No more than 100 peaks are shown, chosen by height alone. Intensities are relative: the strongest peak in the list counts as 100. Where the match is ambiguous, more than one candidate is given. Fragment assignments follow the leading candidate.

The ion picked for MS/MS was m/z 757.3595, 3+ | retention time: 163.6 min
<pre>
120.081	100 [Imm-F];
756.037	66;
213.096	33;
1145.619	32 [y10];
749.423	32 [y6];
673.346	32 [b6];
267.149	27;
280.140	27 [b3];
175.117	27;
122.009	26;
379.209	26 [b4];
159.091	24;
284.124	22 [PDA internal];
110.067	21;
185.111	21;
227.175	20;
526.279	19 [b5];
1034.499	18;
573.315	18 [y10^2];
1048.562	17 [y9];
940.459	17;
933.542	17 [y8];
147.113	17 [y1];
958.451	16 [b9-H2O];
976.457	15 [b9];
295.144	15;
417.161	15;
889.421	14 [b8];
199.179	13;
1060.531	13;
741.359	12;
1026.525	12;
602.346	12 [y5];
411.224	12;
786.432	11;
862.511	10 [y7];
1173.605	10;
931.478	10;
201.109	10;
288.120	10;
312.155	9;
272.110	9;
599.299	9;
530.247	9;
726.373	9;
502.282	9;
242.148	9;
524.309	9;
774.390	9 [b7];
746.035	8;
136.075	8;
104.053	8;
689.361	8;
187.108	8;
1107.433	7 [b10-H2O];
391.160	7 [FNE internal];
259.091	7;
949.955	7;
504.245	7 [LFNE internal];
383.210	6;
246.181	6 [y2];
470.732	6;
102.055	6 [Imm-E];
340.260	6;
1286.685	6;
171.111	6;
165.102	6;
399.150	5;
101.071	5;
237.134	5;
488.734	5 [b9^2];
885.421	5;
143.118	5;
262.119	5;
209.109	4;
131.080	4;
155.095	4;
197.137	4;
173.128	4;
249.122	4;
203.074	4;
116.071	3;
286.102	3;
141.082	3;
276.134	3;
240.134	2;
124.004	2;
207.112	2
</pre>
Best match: AAHVFFTDSC[Methylthio]PDALFNELVK
Estimated probability: 99%
Modified residues: methylthio (MMTS) blocking on C10; Elemental formula: C103H152N24O30S2; Mass error: +0.8 ppm; Explained intensity: 41%; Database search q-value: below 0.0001; Precursor neutral mass: 2269.057 Da; Residues the ladder does not order: A1-H3, N16-L18

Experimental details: The analysed material came from Gallus gallus. Experimental condition: strain: specific-pathogen-free White Leghorn; material: spleen; time: 4 days post-infection. The protease here was trypsin. The instrument in this experiment was Q Exactive.